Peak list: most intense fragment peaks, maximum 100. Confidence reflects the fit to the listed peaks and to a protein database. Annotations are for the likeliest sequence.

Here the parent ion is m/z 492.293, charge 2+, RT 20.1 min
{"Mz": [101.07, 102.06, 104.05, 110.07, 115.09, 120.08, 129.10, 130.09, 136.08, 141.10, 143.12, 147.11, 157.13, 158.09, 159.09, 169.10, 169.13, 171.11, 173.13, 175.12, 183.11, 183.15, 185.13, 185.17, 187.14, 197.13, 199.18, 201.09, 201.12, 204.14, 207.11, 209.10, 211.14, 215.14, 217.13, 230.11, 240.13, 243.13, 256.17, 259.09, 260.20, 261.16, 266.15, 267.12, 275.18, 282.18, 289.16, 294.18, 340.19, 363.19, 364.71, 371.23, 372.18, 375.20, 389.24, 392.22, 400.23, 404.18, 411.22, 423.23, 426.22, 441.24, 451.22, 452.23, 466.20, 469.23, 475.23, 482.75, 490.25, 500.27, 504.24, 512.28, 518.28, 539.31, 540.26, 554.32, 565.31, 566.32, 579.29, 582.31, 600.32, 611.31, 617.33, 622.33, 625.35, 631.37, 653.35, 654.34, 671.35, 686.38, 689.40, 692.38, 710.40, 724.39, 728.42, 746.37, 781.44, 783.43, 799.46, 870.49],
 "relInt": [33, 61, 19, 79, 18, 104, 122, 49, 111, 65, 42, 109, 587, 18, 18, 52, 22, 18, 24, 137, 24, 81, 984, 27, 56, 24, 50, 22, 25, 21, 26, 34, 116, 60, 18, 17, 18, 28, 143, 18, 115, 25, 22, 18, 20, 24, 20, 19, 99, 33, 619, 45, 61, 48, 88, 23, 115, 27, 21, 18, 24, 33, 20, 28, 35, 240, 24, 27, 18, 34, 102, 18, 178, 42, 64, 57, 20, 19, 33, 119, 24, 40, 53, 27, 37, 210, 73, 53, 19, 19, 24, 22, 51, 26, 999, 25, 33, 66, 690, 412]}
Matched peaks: 175.12 is y1 +R | 631.37 is y6 | 728.42 is y7 +P | 364.71 is y7^2 | 799.46 is y8 +A | 400.23 is y8^2 | 185.13 is b2 +AI | 256.17 is b3 +A | 158.09 is y1-NH3 | 710.40 is y7-H2O | 781.44 is y8-H2O | 157.13 is a2 | 141.10 is internal-AP-CO | 169.10 is internal-AP | 282.18 is internal-IAP
What it could be:
1) AIAPTAAGRR | 55%
2) none of these | 45%
Measured neutral mass: 982.571 Da
Another precursor seems to contribute: ILTQAEAEIEAER, 3+, precursor 491.59. Ions: 375.20 is y3 | 504.24 is y4 | 617.33 is y5 | 746.37 is y6

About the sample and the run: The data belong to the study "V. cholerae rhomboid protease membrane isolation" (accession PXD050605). This one is from Vibrio cholerae O1 biovar El Tor str. N16961. Sample conditions: strain: N16961; material: membrane fraction; fraction: gel band 10. Proteins were proteolysed with trypsin. Tandem mass spectra were obtained on Orbitrap Fusion Lumos.